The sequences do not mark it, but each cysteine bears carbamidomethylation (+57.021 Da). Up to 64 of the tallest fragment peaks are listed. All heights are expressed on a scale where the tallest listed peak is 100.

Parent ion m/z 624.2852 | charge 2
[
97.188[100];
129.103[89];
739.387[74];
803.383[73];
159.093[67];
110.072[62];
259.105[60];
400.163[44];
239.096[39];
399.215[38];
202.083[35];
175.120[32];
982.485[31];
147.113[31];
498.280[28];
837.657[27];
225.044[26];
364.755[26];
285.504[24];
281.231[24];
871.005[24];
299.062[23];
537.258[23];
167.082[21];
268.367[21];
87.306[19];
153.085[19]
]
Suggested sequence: SNGWGTM(ox)VSHR
Chance of being right: 0.99
Not ruled out: n/a
Theoretical neutral mass: 1246.5513 Da
Error: +3.6 ppm
Explained intensity: 46%
Backbone bonds with an ion: 6 of 10
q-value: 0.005
Precursor neutral mass: 1246.556 Da
Residues whose order the peaks leave open: S1-N2, G5-M7, S9-H10
Peak annotations: 110.072 is immonium H; 159.093 is immonium W; 175.120 is y_1; 202.083 is b_2; 259.105 is b_3; 399.215 is y_3; 498.280 is y_4; 739.387 is y_7-CH4SO; 803.383 is y_7; 982.485 is y_9-CH4SO

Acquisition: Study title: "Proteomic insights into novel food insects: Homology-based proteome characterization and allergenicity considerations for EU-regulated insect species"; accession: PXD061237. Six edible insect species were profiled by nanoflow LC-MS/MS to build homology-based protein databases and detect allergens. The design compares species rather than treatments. Sample details: material: dried whole insect powder. Enzyme: trypsin. The instrument in this experiment was Q Exactive HF.